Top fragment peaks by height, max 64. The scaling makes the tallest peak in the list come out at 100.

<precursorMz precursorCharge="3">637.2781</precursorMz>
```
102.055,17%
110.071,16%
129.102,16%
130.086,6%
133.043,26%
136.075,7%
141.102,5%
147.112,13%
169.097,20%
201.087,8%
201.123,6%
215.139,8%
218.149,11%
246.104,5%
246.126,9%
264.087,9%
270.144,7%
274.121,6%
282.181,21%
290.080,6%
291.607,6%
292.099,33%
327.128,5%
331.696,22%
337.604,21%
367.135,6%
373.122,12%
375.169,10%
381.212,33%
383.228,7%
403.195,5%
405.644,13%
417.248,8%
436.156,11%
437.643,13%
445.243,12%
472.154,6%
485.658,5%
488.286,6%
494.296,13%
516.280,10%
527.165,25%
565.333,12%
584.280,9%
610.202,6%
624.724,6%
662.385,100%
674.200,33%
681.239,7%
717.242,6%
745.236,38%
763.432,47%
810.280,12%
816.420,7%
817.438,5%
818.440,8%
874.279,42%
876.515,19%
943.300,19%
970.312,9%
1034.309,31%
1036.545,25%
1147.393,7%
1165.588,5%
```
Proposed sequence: HN[Deamidated]NC[Carbamidomethyl]M[Oxidation]AEC[Carbamidomethyl]LTPAIYAK
Chance of being right: 0.70
Other candidates: HNN[Deamidated]C[Carbamidomethyl]M[Oxidation]AEC[Carbamidomethyl]LTPAIYAK, 0.30
Same sequence; the site is what is uncertain.
Source protein: Creatine kinase S-type, mitochondrial (CKMT2, P17540)
Organism: Homo sapiens
Measured neutral mass: 1908.812 Da
Labelled peaks (best match):
```
102.055,17% immonium E
110.071,16% immonium H
129.102,16% y1-H2O
130.086,6% y1-NH3
133.043,26% immonium C(cam)
136.075,7% immonium Y
141.102,5% internal-PA-CO
147.112,13% y1
169.097,20% internal-PA
201.087,8% internal-AE
201.123,6% y2-NH3
215.139,8% internal-LT
218.149,11% y2
246.104,5% ?
246.126,9% internal-C[Carbamidomethyl]L-CO
264.087,9% b4++
270.144,7% internal-TPA
274.121,6% internal-C[Carbamidomethyl]L
282.181,21% internal-PAI
290.080,6% internal-EC[Carbamidomethyl]
291.607,6% ?
292.099,33% ?
327.128,5% ?
331.696,22% y6++
337.604,21% b5++
367.135,6% b3
373.122,12% b6++
375.169,10% internal-C[Carbamidomethyl]LT
381.212,33% y3
383.228,7% internal-LTPA
403.195,5% ?
405.644,13% ?
417.248,8% ?
436.156,11% ?
437.643,13% b7++
445.243,12% internal-PAIY
472.154,6% ?
485.658,5% ?
488.286,6% ?
494.296,13% y4
516.280,10% internal-PAIYA
527.165,25% b4
565.333,12% y5
584.280,9% ?
610.202,6% b5-CH4SO
624.724,6% b10++
662.385,100% y6
674.200,33% b5
681.239,7% b6-CH4SO
717.242,6% a6
745.236,38% b6
763.432,47% y7
810.280,12% b7-CH4SO
816.420,7% ?
817.438,5% ?
818.440,8% ?
874.279,42% b7
876.515,19% y8
943.300,19% ?
970.312,9% b8-CH4SO
1034.309,31% b8
1036.545,25% y9
1147.393,7% b9
1165.588,5% y10
```

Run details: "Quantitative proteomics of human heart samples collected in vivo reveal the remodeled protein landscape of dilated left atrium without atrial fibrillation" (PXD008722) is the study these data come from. The sample was prepared from Homo sapiens. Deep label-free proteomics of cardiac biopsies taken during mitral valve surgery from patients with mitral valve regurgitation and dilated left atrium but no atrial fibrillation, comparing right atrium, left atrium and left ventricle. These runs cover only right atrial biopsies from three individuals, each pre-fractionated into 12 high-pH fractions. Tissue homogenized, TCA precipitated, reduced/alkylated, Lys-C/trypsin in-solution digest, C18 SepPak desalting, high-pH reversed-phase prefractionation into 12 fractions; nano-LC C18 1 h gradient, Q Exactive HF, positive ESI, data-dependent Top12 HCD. Experimental condition: material: right atrium biopsy; clinical group: mitral valve regurgitation; fraction: 12. Proteins were proteolysed with trypsin. Fragmentation was carried out by HCD.